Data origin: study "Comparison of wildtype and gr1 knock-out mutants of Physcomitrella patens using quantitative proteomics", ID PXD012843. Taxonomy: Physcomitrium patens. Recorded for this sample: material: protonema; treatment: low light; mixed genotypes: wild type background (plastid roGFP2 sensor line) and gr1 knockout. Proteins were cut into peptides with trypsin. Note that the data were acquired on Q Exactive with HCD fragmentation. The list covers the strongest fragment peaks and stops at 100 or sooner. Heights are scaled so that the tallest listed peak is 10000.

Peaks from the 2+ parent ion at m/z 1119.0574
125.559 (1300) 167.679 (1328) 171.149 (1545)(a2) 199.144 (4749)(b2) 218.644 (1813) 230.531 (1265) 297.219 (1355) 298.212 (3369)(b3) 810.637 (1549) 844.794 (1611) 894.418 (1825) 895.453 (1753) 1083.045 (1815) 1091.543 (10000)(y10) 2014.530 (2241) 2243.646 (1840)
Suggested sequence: VVVIDDYQDVPTQSESALMK - tentative, 60%; none of these - tentative, 40%